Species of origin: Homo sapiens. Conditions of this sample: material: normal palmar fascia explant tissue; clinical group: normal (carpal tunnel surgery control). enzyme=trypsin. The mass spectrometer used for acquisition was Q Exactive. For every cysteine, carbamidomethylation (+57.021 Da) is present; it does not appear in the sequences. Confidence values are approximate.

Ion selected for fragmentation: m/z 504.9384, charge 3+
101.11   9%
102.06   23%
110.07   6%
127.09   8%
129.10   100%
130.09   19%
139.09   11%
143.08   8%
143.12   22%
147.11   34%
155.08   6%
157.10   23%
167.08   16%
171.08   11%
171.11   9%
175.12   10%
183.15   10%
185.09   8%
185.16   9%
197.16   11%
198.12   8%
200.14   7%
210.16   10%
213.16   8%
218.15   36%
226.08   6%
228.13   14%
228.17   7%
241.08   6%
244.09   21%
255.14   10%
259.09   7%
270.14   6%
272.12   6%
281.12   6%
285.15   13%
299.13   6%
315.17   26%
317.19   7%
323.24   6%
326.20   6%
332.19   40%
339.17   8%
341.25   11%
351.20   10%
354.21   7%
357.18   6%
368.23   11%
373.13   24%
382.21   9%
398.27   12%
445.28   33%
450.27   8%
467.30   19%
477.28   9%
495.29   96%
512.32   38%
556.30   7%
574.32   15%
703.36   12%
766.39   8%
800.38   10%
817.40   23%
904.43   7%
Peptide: KVLGNPSNEELNAK
Assignment confidence: 99%
Formula: C64H109N19O23
Precursor mass error: -0.7 ppm
Explained intensity: 80%
Backbone bonds with an ion: 12 of 13
Source protein: Myosin light chain 1/3, skeletal muscle isoform (MYL1, P05976)
Taxon: Homo sapiens
Precursor neutral mass: 1511.793 Da
Identified fragments:
101.11   9% a(1)+
102.06   23% E immonium
110.07   6% ?
127.09   8% ?
129.10   100% y(1)-H2O+
130.09   19% y(1)-NH3+
139.09   11% ?
143.08   8% ?
143.12   22% LG-CO internal
147.11   34% y(1)+
155.08   6% ?
157.10   23% PS-CO internal
167.08   16% PS-H2O internal
171.08   11% ?
171.11   9% LG internal
175.12   10% ?
183.15   10% ?
185.09   8% PS internal
185.16   9% VL-CO internal
197.16   11% ?
198.12   8% ?
200.14   7% y(2)-H2O+
210.16   10% b(2)-H2O+
213.16   8% VL internal
218.15   36% y(2)+
226.08   6% NE-H2O internal
228.13   14% LN internal
228.17   7% b(2)+
241.08   6% EE-H2O internal
244.09   21% NE internal
255.14   10% ?
259.09   7% EE internal
270.14   6% ?
272.12   6% ?
281.12   6% NPS-H2O internal
285.15   13% LGN internal
299.13   6% NPS internal
315.17   26% y(3)-NH3+
317.19   7% ?
323.24   6% b(3)-H2O+
326.20   6% ?
332.19   40% y(3)+
339.17   8% ELN-H2O internal
341.25   11% b(3)+
351.20   10% ?
354.21   7% ?
357.18   6% ELN internal
368.23   11% ?
373.13   24% NEE internal
382.21   9% LGNP internal
398.27   12% b(4)+
445.28   33% y(4)+
450.27   8% ?
467.30   19% ?
477.28   9% ?
495.29   96% b(5)-NH3+
512.32   38% b(5)+
556.30   7% y(5)-H2O+
574.32   15% y(5)+
703.36   12% y(6)+
766.39   8% ?
800.38   10% y(7)-NH3+
817.40   23% y(7)+
904.43   7% y(8)+